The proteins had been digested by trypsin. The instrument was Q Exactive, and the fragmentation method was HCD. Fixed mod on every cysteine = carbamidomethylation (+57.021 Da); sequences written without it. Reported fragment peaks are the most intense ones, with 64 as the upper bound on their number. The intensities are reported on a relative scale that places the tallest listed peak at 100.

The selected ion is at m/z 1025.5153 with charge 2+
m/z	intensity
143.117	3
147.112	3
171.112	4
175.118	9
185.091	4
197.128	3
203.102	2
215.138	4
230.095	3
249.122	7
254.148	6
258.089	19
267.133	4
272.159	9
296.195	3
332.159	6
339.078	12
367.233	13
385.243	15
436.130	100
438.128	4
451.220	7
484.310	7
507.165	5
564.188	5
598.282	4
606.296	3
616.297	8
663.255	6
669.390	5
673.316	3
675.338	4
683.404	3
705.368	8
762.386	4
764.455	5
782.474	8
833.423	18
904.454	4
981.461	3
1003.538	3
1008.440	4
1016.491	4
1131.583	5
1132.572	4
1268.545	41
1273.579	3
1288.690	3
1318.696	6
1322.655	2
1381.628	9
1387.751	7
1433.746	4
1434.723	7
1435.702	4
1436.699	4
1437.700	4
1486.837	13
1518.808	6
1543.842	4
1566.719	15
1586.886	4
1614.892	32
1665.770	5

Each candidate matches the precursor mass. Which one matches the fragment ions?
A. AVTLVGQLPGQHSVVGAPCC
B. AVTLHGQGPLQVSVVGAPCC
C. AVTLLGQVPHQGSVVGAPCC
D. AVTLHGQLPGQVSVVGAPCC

The answer is A. How many b and y ions does each candidate match? 20 for A, 14 for B, 17 for C and 14 for D.

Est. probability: 99%
Explained peaks: {"a2": 143.12, "b2": 171.11, "TL-H2O internal": 197.13, "TL internal": 215.14, "PC-CO internal": 230.10, "b3-H2O": 254.15, "PC internal": 258.09, "b3": 272.16, "y2": 339.08, "b4-H2O": 367.23, "b4": 385.24, "y3": 436.13, "b5": 484.31, "y4": 507.17, "y5": 564.19, "PGQHSV internal": 606.30, "y6": 663.26, "b7": 669.39, "b8-H2O": 764.46, "b8": 782.47, "y12": 1268.55, "b13": 1288.69, "y13": 1381.63, "b14": 1387.75, "b15": 1486.84, "b16": 1543.84, "y15": 1566.72, "a17": 1586.89, "b17": 1614.89, "y16": 1665.77}